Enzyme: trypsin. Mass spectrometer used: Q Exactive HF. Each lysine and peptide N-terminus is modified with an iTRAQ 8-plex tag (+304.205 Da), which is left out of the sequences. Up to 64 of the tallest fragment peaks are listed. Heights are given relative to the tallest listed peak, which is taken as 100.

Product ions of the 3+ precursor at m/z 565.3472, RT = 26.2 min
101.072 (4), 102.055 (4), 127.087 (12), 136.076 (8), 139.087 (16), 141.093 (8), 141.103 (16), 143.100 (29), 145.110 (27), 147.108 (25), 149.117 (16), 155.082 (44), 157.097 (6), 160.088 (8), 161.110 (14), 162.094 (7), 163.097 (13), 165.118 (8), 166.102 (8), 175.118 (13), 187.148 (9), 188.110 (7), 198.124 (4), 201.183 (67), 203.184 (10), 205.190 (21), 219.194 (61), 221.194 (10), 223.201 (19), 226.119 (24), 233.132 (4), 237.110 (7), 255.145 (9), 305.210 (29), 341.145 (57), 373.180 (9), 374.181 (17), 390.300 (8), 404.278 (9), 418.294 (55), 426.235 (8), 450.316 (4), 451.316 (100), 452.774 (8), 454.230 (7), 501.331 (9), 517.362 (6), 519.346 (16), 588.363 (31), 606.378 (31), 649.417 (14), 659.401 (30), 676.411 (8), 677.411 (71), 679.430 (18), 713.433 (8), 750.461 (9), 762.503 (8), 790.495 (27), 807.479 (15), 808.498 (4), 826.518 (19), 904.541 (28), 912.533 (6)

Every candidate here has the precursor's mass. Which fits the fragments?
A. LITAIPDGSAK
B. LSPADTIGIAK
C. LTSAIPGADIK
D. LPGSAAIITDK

Choice C, LTSAIPGADIK. Compare the matched b and y ions: 2 for A, 2 for B, 11 for C and 3 for D.

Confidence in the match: 99%
Ions assigned: y1 451.316; y3 679.430; y4 750.461; y5 807.479; y6 904.541; y6²⁺ 452.774; b1 418.294; b2 519.346; b3 606.378; b4 677.411; b5 790.495; b2-H2O 501.331; b3-H2O 588.363; b4-H2O 659.401; a1 390.300; a4 649.417; a5 762.503; PGA internal 226.119; PGAD internal 341.145; PGADI internal 454.230; intact tag 305.210